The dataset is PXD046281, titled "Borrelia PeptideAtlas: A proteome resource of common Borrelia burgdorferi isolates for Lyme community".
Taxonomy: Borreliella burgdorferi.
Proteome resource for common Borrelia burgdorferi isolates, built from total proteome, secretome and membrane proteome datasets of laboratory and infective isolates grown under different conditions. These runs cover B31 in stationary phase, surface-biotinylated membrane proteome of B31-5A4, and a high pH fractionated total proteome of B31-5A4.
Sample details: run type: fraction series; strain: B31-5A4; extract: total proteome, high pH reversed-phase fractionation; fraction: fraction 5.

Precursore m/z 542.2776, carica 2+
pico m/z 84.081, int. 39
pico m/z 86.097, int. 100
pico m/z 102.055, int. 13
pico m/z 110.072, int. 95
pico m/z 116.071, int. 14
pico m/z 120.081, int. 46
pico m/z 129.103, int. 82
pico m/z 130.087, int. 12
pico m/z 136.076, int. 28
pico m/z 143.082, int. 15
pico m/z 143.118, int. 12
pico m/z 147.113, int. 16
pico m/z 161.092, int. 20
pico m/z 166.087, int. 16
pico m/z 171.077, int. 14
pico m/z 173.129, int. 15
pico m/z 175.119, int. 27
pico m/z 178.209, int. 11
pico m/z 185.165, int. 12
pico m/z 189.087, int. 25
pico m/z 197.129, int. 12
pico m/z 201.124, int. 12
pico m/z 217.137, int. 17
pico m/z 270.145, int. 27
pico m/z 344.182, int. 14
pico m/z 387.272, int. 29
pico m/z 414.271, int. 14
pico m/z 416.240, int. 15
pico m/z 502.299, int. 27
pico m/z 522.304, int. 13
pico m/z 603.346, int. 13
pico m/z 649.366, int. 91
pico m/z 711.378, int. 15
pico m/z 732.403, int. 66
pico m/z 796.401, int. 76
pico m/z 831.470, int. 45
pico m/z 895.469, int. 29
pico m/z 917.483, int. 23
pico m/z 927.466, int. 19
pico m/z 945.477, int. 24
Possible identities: {"STVM(ox)FDVLR": "99%"}
Modified residues: oxidation on M4; Formula: C47H78N12O15S; Error: -2.2 ppm; Backbone bonds with an ion: 6 of 8; Measured neutral mass: 1082.541 Da; Order not fixed by the main ion series: S1-T2, V7-L8
Matched peaks: 175.119 [y1+], 387.272 [y3+], 502.299 [y4+], 649.366 [y5+], 796.401 [y6+], 895.469 [y7+], 189.087 [b2+], 732.403 [y6-CH4SO+], 831.470 [y7-CH4SO+], 171.077 [b2-H2O+], 270.145 [b3-H2O+], 161.092 [a2+], 173.129 [int(TV-CO)], 201.124 [int(TV)], 86.097 [imm. L/I], 120.081 [imm. F]